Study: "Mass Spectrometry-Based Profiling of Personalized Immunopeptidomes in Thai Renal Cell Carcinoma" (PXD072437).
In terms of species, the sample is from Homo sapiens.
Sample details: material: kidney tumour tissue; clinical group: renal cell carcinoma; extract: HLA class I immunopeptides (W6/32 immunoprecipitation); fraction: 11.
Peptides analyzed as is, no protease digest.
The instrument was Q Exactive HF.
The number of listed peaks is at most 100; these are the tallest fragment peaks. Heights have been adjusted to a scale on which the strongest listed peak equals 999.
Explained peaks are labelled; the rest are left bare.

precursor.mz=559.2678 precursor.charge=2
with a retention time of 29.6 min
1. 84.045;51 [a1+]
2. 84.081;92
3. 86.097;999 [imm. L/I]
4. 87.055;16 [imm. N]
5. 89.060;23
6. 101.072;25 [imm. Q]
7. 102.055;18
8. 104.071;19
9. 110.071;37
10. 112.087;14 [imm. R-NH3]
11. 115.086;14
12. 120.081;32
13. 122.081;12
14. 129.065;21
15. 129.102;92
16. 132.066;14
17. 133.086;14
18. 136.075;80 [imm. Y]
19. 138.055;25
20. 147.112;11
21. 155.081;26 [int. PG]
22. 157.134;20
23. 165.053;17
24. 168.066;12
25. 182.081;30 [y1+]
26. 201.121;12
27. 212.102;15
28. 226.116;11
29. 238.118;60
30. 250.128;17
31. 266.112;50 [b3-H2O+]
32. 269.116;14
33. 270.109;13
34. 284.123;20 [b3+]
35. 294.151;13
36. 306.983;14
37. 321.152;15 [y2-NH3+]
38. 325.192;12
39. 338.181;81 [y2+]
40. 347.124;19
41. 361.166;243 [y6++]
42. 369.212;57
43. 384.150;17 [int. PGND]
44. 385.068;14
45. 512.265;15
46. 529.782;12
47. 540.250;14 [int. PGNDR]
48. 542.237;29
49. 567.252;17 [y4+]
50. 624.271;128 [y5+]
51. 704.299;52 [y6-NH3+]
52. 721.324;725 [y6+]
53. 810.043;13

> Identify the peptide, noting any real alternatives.
[Gln->pyro-Glu]-QTALPGNDRY [99%]

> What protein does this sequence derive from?
Ubiquitin carboxyl-terminal hydrolase 25 (USP25, Q9UHP3), residues 71 to 80.

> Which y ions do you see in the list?
y1, y2, y4, y5 and y6.